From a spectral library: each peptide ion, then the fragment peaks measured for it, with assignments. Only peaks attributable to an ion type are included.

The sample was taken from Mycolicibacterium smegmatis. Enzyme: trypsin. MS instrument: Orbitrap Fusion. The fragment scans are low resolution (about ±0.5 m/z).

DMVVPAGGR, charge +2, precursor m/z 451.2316
MZ=157.1|INT=9 <y1-H2O+>
MZ=158.1|INT=12 <y1-NH3+>
MZ=175.1|INT=53 <y1+>
MZ=219.1|INT=67 <a2+>
MZ=229.2|INT=33 <y5++>
MZ=247.0|INT=74 <b2+>
MZ=272.2|INT=21 <y3-NH3+>
MZ=346.2|INT=25 <b3+>
MZ=442.4|INT=16 <precursor-H2O++>
MZ=457.3|INT=100 <y5+>
MZ=458.2|INT=40 <y5+ iso1>
MZ=556.3|INT=43 <y6+>
MZ=655.4|INT=23 <y7+>
MZ=656.4|INT=7 <y7+ iso1>
Posterior probability: 98%

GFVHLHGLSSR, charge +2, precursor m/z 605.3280
MZ=157.1|INT=2 <y1-H2O+>
MZ=158.1|INT=3 <y1-NH3+>
MZ=175.1|INT=12 <y1+>
MZ=177.1|INT=15 <a2+>
MZ=205.1|INT=15 <b2+>
MZ=245.1|INT=2 <y2-NH3+>
MZ=251.1|INT=22 <y5-H2O++>
MZ=304.2|INT=2 <b3+>
MZ=349.2|INT=5 <y3+>
MZ=385.2|INT=7 <y7++>
MZ=413.3|INT=14 <a4+>
MZ=441.3|INT=25 <b4+>
MZ=453.9|INT=39 <y8++>
MZ=462.2|INT=6 <y4+>
MZ=503.4|INT=10 <y9++>
MZ=519.3|INT=40 <y5+>
MZ=520.3|INT=5 <y5+ iso1>
MZ=554.4|INT=16 <b5+>
MZ=596.4|INT=9 <precursor-H2O++>
MZ=639.4|INT=4 <y6-NH3+>
MZ=656.4|INT=100 <y6+>
MZ=657.4|INT=19 <y6+ iso1>
MZ=691.4|INT=4 <b6+>
MZ=752.4|INT=2 <y7-NH3+>
MZ=769.4|INT=61 <y7+>
MZ=770.4|INT=9 <y7+ iso1>
MZ=861.4|INT=4 <b8+>
MZ=906.5|INT=31 <y8+>
MZ=907.4|INT=11 <y8+ iso1>
MZ=1005.6|INT=4 <y9+>
MZ=1035.6|INT=2 <b10+>
Posterior probability: 99%

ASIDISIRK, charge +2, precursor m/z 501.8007
MZ=129.2|INT=24 <y1-H2O+>
MZ=131.1|INT=19 <a2+>
MZ=141.2|INT=6 <b2-H2O+>
MZ=147.1|INT=6 <y1+>
MZ=159.0|INT=17 <b2+>
MZ=244.1|INT=3 <a3+>
MZ=254.2|INT=14 <b3-H2O+>
MZ=303.3|INT=6 <y2+>
MZ=308.7|INT=10 <y5++>
MZ=366.3|INT=8 <y6++>
MZ=369.2|INT=9 <b4-H2O+>
MZ=387.2|INT=13 <b4+>
MZ=416.4|INT=12 <y3+>
MZ=422.9|INT=19 <y7++>
MZ=466.4|INT=9 <y8++>
MZ=486.3|INT=8 <y4-NH3+>
MZ=598.5|INT=6 <y5-H2O+>
MZ=616.4|INT=52 <y5+>
MZ=617.4|INT=10 <y5+ iso1>
MZ=713.5|INT=4 <y6-H2O+>
MZ=714.4|INT=6 <y6-NH3+>
MZ=731.5|INT=100 <y6+>
MZ=732.5|INT=25 <y6+ iso1>
MZ=844.7|INT=16 <y7+>
MZ=845.6|INT=8 <y7+ iso1>
MZ=931.6|INT=4 <y8+>
MZ=932.4|INT=2 <y8+ iso1>
Posterior probability: 99%